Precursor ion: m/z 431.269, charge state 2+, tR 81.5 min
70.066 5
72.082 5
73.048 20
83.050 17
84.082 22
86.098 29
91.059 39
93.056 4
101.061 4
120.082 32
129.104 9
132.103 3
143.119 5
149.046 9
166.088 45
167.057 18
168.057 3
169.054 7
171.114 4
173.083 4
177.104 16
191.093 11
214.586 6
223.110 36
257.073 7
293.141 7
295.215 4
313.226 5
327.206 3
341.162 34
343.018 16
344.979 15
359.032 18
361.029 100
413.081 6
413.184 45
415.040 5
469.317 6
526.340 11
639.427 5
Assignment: KAIGVGLGF 0.99
Bond coverage: 5 of 8; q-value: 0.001; Source protein: L-aminoadipate-semialdehyde dehydrogenase-phosphopantetheinyl transferase (AASDHPPT, Q9NRN7); Residues: 185-193; Residues whose order the peaks leave open: K1-I3, G4-V5
Peak labels: imm V = 72.082, imm K-NH3 = 84.082, imm L/I = 86.098, imm F = 120.082, y1 = 166.088, y2 = 223.110, b3-H2O = 295.215, b3 = 313.226, internal IGVG = 327.206, b5 = 469.317, b6 = 526.340, b7 = 639.427

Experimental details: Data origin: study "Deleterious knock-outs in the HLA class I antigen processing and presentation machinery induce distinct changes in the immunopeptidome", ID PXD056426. Sample source (organism): Homo sapiens. No digest: the peptides were measured without adding a protease. Setup: Q Exactive HF, HCD.